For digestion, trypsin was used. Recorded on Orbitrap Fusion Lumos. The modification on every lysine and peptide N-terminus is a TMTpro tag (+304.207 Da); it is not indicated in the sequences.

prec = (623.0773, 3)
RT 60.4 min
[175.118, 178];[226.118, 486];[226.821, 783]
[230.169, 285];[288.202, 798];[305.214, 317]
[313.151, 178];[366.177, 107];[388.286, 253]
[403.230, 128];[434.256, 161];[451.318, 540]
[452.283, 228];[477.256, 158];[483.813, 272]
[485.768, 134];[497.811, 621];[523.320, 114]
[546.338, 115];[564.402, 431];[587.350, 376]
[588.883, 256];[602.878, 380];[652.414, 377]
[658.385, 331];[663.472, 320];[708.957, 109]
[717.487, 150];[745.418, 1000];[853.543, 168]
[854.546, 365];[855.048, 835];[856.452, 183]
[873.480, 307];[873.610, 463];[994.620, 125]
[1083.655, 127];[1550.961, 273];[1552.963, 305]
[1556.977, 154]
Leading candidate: EKGAPIVIK [99%]
Formula: C68[13C]21H154N14[15N]6O21
Cleavages seen: 6 of 8
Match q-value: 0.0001
Measured neutral mass: 1866.210 Da
Ions assigned:
mz,ion
451.318,y1
564.402,y2
663.472,y3
873.610,y5
717.487,y8++
434.256,b1
994.620,b4
497.811,b4++
546.338,b5++
602.878,b6++
652.414,b7++
708.957,b8++
226.118,int. GAP
305.214,tag ion